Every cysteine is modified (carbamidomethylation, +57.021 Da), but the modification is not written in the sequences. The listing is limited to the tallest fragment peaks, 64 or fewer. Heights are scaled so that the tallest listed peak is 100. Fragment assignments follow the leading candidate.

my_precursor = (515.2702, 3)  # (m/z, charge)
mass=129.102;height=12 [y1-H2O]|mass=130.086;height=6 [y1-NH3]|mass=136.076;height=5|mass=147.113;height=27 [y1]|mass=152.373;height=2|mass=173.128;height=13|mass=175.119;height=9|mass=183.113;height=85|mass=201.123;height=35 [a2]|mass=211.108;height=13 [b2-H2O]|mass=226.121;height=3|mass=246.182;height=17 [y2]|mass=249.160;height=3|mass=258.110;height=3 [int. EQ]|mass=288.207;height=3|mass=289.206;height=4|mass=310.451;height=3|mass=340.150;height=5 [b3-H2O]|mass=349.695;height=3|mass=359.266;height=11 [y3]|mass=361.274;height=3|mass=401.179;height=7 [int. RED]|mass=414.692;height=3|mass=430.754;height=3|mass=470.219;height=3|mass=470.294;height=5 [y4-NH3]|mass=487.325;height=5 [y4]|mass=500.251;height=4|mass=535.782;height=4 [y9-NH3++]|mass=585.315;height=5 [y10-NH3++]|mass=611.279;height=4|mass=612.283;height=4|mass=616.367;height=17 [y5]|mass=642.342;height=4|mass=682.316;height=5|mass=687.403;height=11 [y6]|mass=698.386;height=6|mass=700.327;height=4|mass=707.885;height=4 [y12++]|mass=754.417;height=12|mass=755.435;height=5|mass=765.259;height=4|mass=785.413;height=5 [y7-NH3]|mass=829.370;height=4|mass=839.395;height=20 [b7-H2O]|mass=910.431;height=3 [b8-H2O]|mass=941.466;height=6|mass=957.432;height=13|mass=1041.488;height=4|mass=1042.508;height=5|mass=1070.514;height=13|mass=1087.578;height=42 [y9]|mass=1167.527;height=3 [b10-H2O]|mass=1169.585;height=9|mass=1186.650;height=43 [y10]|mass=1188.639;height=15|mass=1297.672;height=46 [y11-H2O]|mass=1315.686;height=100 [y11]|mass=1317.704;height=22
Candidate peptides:
1. EVEVREDAEQLVK (almost certain, 99%)
Modified residues: none
Bond coverage: 10 of 12
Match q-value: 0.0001
Neutral mass: 1542.789 Da
Residues whose order the peaks leave open: R5-D7

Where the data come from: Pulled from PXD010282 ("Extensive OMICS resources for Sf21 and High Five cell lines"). The study's record names Spodoptera frugiperda and Trichoplusia ni. Experimental condition: strain: High Five; material: cells; extract: tryptic peptides, high pH reversed-phase prefractionated; method: MaxQuant Andromeda peak list, HCD FTMS. Digestion: trypsin. Charge deconvolution was applied to those fragments whose charge was readable.